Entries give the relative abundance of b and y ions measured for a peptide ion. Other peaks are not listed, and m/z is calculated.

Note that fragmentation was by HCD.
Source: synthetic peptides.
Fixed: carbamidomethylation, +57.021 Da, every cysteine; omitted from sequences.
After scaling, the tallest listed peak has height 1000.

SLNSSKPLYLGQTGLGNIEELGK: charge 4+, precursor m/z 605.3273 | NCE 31
	147.113;228 "y1"
	201.123;844 "b2"
	204.134;397 "y2"
	315.166;97 "b3"
	317.218;379 "y3"
	344.697;67 "y6^2"
	401.719;54 "y7^2"
	446.261;318 "y4"
	486.772;57 "y9^2"
	575.304;989 "y5"
	580.819;58 "b11^2"
	644.848;56 "b12^2"
	658.346;125 "y13^2"
	688.388;478 "y6"
	695.372;59 "b13^2"
	714.888;130 "y14^2"
	780.425;53 "b15^2"
	802.430;300 "y7"
	827.462;52 "b8"
	859.452;1000 "y8"
	972.536;162 "y9"
	990.525;52 "b9"
	1029.557;232 "y10"
	1103.609;57 "b10"
	1130.605;102 "y11"
	1160.631;56 "b11"

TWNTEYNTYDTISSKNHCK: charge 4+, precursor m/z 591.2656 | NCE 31
	147.113;424 "y1"
	288.134;643 "b2"
	307.143;294 "y2"
	402.177;98 "b3"
	430.706;217 "y7^2"
	444.202;80 "y3"
	487.248;235 "y8^2"
	503.225;134 "b4"
	537.772;411 "y9^2"
	558.245;153 "y4"
	595.285;1000 "y10^2"
	632.267;205 "b5"
	676.817;729 "y11^2"
	686.340;139 "y5"
	727.341;602 "y12^2"
	754.336;64 "y18^3"
	773.372;226 "y6"
	784.362;450 "y13^2"
	860.404;487 "y7"
	865.894;208 "y14^2"
	973.488;100 "y8"
	1074.536;76 "y9"
	1189.563;92 "y10"

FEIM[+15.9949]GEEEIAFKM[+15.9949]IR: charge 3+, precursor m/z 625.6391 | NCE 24
	175.119;40 "y1"
	277.118;475 "b2"
	390.202;78 "b3"
	391.223;12 "y6^2"
	447.765;44 "y7^2"
	537.238;54 "b4"
	576.808;45 "y9^2"
	669.840;527 "y11^2"
	710.402;45 "y5"
	743.357;613 "y12^2"
	781.439;56 "y6"
	799.899;1000 "y13^2"
	864.421;158 "y14^2"
	981.387;13 "b8"
	1152.608;24 "y9"

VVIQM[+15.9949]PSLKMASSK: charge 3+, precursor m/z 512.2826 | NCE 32
	147.113;399 "y1"
	199.144;575 "b2"
	234.145;99 "y2"
	321.177;96 "y3"
	392.214;84 "y4"
	474.763;271 "y9^2"
	523.254;121 "y5"
	548.280;547 "y10^2"
	612.310;326 "y11^2"
	651.349;249 "y6"
	651.351;249 "b12^2"
	668.852;646 "y12^2"
	684.375;46 "b6"
	718.386;140 "y13^2"
	764.433;72 "y7"
	851.466;123 "y8"
	948.518;1000 "y9"
	1095.554;275 "y10"

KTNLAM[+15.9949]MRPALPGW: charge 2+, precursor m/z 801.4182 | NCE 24
	205.097;541 "y1"
	230.150;97 "b2"
	359.171;1000 "y3"
	457.277;104 "b4"
	472.255;74 "y4"
	622.336;310 "b11^2"
	640.345;158 "y6"
	670.862;135 "b12^2"
	699.373;686 "b13^2"
	737.371;79 "y13^2"
	927.487;163 "y8"
	962.491;140 "b8"
	1074.522;120 "y9"
	1145.559;175 "y10"
	1243.665;410 "b11"
	1258.644;70 "y11"
	1397.739;147 "b13"

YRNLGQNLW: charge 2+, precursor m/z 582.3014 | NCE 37
	205.097;395 "y1"
	302.664;19 "b5^2"
	318.181;72 "y2"
	320.172;84 "b2"
	366.693;32 "b6^2"
	434.215;166 "b3"
	480.257;52 "b8^2"
	547.299;154 "b4"
	604.320;234 "b5"
	732.379;445 "b6"
	846.422;1000 "b7"
	959.506;98 "b8"

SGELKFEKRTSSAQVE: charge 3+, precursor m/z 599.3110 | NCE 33
	145.061;58 "b2"
	148.060;599 "y1"
	247.129;314 "y2"
	274.103;227 "b3"
	375.187;3 "y3"
	387.187;68 "b4"
	503.270;4 "y9^2"
	515.282;15 "b5"
	538.298;7 "b9^2"
	588.822;3 "b10^2"
	632.338;24 "b11^2"
	641.325;3 "y11^2"
	662.351;32 "b6"
	675.854;36 "b12^2"
	705.373;5 "y12^2"
	711.373;335 "b13^2"
	761.915;46 "y13^2"
	775.402;1000 "b14^2"
	791.393;29 "b7"
	824.936;154 "b15^2"
	826.436;3 "y14^2"
	919.488;3 "b8"
	1075.589;3 "b9"
	1134.575;20 "y10"
	1263.669;5 "b11"
	1421.738;6 "b13"
	1549.797;4 "b14"

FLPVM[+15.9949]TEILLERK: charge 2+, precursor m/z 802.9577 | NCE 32
	147.113;86 "y1"
	261.160;92 "b2"
	303.214;83 "y2"
	545.341;92 "y4"
	574.821;191 "y9^2"
	624.355;91 "y10^2"
	658.425;152 "y5"
	672.881;1000 "y11^2"
	771.509;181 "y6"
	900.551;97 "y7"
	1001.599;355 "y8"
	1148.634;309 "y9"
	1344.755;179 "y11"

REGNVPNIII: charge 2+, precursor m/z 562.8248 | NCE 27
	132.102;46 "y1"
	245.186;261 "y2"
	286.151;3 "b2"
	327.172;34 "b6^2"
	384.193;181 "b7^2"
	440.735;437 "b8^2"
	457.215;15 "b4"
	497.277;85 "b9^2"
	556.284;339 "b5"
	569.366;64 "y5"
	653.337;5 "b6"
	767.379;649 "b7"
	880.464;1000 "b8"
	993.548;100 "b9"

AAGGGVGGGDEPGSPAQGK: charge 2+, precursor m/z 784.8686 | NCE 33
	143.081;47 "b2"
	147.113;43 "y1"
	200.103;32 "b3"
	204.134;193 "y2"
	257.124;61 "b4"
	314.146;289 "b5"
	332.193;122 "y3"
	403.230;65 "y4"
	413.214;161 "b6"
	470.236;44 "b7"
	500.283;953 "y5"
	527.257;16 "b8"
	578.765;29 "y13^2"
	587.315;110 "y6"
	644.336;76 "y7"
	685.321;25 "y16^2"
	699.306;38 "b10"
	713.831;26 "y17^2"
	741.389;1000 "y8"
	828.348;59 "b11"
	870.432;143 "y9"
	985.458;70 "y10"
	1042.480;119 "y11"
	1069.454;33 "b14"
	1099.501;215 "y12"
	1156.523;701 "y13"
	1237.544;18 "b16"
	1255.591;37 "y14"
	1312.613;36 "y15"
	1369.634;18 "y16"
	1426.656;17 "y17"

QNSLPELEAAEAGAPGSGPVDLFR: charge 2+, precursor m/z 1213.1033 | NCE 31
	175.119;82 "y1"
	243.109;135 "b2"
	330.141;228 "b3"
	435.271;171 "y3"
	443.225;121 "b4"
	540.278;109 "b5"
	550.298;52 "y4"
	746.420;48 "y6"
	782.404;43 "b7"
	803.441;96 "y7"
	890.473;40 "y8"
	911.447;48 "b8"
	947.495;49 "y9"
	991.995;93 "y20^2"
	1044.547;1000 "y10"
	1115.584;111 "y11"
	1172.606;441 "y12"
	1243.643;297 "y13"
	1372.686;222 "y14"
	1443.723;201 "y15"
	1514.760;270 "y16"
	1643.802;195 "y17"
	1756.886;43 "y18"
	1982.982;279 "y20"

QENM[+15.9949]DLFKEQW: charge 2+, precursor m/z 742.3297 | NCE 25
	205.097;1000 "y1"
	258.108;462 "b2"
	333.156;318 "y2"
	372.151;112 "b3"
	462.198;179 "y3"
	519.187;60 "b4"
	576.255;175 "b9^2"
	590.293;886 "y4"
	613.779;156 "y9^2"
	634.214;89 "b5"
	640.285;503 "b10^2"
	737.362;967 "y5"
	747.298;153 "b6"
	850.446;325 "y6"
	894.366;230 "b7"
	965.473;372 "y7"
	1022.461;147 "b8"
	1112.508;149 "y8"
	1151.504;177 "b9"
	1226.551;422 "y9"
	1279.562;212 "b10"